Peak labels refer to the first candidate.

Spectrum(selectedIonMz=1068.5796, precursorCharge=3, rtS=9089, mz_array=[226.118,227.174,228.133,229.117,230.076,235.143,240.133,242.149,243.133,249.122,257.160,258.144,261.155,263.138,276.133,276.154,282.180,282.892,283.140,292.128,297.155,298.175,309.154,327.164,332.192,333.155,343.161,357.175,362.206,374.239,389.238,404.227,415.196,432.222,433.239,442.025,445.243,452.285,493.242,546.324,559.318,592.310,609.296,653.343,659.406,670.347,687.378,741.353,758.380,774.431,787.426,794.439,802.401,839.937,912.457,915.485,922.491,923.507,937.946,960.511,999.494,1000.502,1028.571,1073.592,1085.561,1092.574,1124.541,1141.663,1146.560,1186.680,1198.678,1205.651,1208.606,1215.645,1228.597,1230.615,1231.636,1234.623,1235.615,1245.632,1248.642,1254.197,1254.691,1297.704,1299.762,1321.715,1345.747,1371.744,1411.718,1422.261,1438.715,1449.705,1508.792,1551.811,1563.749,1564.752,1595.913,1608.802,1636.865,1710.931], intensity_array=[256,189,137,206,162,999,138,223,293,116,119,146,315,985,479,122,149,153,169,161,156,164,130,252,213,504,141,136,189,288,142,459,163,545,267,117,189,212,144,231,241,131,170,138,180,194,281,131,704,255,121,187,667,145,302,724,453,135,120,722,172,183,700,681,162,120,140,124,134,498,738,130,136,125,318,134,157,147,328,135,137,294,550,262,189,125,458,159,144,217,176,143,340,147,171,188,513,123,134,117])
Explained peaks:
332.192	y3 +GQK
433.239	y4 +T
546.324	y5 +L
659.406	y6 +I
774.431	y7 +D
960.511	y8 +W
1073.592	y9 +I
1186.680	y10 +I
1299.762	y11 +I
1595.913	y14 +PQA
1710.931	y15 +D
1092.574	y19 2+
1205.651	y21 2+ +LL
1254.197	y22 2+ +P
1297.704	y23 2+ +S
263.138	b2 +YV
362.206	b3 +V
1608.802	b14
1215.645	b21 2+
257.160	y2-H2O
258.144	y2-NH3
445.243	b4-H2O
592.310	b5-H2O
235.143	a2
297.155	internal PQA
298.175	internal SPL
415.196	internal IWD
1254.691	y22 2+ iso1
First choice: YVVTFSPLLDTKEDPQAIIIWDILTGQK - confident
Mods: none
Formula: C150H235N33O44
Precursor error: +0.1 ppm
From protein: Eukaryotic translation initiation factor 3 subunit B (EIF3B, A0A671UUP7)
Position in protein: 268-295
Organism: Sparus aurata
Order not fixed by the main ion series: Y1-V2, T4-F5, D10-E13, P15-A17, G26-K28

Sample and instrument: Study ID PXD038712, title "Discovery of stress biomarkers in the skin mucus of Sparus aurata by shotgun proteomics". Organism(s): Sparus aurata. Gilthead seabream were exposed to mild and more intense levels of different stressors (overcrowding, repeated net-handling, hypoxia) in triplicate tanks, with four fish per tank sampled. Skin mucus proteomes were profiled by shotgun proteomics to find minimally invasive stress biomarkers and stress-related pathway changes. Experimental condition: material: skin mucus; treatment: hypoxia. Digest: trypsin. Acquired on Q Exactive.